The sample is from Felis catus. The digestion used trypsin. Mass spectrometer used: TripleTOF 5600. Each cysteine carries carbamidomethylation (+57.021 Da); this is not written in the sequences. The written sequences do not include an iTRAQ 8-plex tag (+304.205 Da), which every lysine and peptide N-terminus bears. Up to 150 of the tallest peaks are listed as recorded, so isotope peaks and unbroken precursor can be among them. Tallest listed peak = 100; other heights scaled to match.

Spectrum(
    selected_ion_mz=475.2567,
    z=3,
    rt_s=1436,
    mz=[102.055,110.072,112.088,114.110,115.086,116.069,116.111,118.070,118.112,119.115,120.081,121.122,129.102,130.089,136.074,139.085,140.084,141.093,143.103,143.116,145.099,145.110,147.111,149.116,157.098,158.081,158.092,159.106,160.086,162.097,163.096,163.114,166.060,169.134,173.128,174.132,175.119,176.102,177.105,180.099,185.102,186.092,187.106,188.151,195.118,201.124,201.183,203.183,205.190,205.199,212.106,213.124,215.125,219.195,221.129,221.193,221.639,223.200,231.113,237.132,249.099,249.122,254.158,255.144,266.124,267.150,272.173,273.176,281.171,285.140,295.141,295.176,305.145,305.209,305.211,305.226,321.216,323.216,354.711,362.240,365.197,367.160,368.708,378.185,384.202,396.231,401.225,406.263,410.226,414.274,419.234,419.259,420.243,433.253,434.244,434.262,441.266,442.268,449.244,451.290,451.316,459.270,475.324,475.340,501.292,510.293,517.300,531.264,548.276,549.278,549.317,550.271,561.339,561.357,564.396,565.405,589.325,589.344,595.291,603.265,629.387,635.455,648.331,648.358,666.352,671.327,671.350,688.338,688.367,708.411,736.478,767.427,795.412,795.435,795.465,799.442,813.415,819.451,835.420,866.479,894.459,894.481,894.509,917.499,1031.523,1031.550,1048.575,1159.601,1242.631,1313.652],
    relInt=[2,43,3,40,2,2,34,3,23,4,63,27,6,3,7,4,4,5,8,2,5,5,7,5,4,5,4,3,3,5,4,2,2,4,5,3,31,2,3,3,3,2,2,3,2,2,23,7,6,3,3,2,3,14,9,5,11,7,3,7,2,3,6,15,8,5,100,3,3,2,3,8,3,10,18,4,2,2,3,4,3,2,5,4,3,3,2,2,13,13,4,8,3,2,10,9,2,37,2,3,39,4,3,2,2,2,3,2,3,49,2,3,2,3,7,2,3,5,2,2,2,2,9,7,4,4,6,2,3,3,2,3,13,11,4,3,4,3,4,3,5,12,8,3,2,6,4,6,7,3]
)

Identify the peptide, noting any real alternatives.
1) HFFTVTDPR 0.98

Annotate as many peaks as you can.
y1 +R (175.119) | y2 +P (272.173) | y6 (688.367) | y7 +F (835.420) | b1 +H (442.268) | b1 2+ (221.639) | b2 +F (589.344) | b2 2+ (295.176) | b3 2+ +F (368.708) | b4 2+ +T (419.234) | y1-NH3 (158.092) | y2-NH3 (255.144) | y3-H2O 2+ (185.102) | y6-NH3 (671.327) | b4-H2O (819.451) | b4-H2O 2+ (410.226) | b6-H2O 2+ (510.293) | a1 (414.274) | a2 (561.339) | a3 (708.411) | Imm-H (110.072) | Imm-R-NH3 (112.088) | tag ion (305.211) | reporter ion (114.110) | reporter ion (116.111) | reporter ion (118.112) | reporter ion (119.115) | reporter ion (121.122) | y2 isotope (273.176)

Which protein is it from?
Sideroflexin-1 (SFXN1, A0ABI7ZSE8), residues 42 to 50 (shared; other genes: 1).